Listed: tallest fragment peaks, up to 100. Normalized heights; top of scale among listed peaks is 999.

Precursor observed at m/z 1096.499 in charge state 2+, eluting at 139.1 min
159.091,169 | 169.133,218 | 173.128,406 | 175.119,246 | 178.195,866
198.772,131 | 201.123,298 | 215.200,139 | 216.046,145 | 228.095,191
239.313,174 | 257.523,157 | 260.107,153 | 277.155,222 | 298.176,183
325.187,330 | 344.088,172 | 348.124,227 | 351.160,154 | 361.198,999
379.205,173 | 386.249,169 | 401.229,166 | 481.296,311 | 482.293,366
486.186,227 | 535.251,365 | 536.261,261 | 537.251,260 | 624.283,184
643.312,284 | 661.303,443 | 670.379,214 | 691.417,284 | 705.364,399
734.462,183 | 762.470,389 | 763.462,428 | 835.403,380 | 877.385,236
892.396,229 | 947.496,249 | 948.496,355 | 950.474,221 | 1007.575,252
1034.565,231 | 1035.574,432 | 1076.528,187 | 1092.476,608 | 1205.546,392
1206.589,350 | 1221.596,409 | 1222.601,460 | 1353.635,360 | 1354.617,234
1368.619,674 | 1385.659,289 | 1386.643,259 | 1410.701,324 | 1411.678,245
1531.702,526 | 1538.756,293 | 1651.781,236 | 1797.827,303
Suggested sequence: SIMTDLYYLSQTDGAGDWR (90%)
Theoretical neutral mass: 2190.9892 Da; Matched intensity: 28%; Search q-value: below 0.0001; Taxon: Homo sapiens; Observed mass: 2190.983 Da
Matched peaks:
immonium W	159.091
a2	173.128
y1	175.119
b2	201.123
MTD internal	348.124
y2	361.198
b6-H2O	643.312
y6	661.303
y8	877.385
y10	1092.476
y11	1205.546
y12	1368.619
b13	1531.702

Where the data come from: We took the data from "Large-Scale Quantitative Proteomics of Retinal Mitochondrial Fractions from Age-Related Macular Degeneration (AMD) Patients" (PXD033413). The material is from Homo sapiens. Cleavage enzyme: trypsin. Analysis was carried out on Orbitrap Fusion Lumos.